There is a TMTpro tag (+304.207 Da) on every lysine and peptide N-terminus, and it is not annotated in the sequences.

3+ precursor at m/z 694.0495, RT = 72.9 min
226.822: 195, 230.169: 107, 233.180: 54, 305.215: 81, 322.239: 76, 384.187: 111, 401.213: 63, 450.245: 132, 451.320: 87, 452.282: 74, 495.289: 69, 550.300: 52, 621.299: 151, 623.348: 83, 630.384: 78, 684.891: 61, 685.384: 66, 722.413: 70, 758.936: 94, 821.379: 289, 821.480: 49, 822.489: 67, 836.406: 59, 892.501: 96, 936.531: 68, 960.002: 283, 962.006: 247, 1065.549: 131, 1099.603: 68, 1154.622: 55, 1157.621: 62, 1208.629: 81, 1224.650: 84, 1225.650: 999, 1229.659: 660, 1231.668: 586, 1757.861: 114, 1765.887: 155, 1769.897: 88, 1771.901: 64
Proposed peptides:
1) FFKLDAEGYPER - good
Modified residues: only the fixed ones; Elemental formula: C85[13C]14H148N18[15N]4O26; Calculated mass: 2079.1286 Da; Precursor mass error: -0.9 ppm; Backbone bonds with an ion: 5 of 11; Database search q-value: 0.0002; Source protein: Uncharacterized protein (Bd2746, Q6MJM7); Protein positions: 154-165
Peak assignments:
mz,ion
305.215,intact tag
384.187,y3-NH3
401.213,y3
452.282,b1
621.299,y5
630.384,b5²⁺
758.936,b8²⁺
821.379,y7

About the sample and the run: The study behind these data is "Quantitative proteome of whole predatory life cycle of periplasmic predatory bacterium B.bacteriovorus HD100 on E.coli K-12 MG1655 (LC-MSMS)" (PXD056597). The origin of the sample is Bdellovibrio bacteriovorus HD100. Conditions of this sample: strain: HD100 and K-12 MG1655; material: cell pellet; genotype: wild type; medium: Ca/HEPES buffer. Protease: trypsin. The peptides were measured on Orbitrap Fusion Lumos.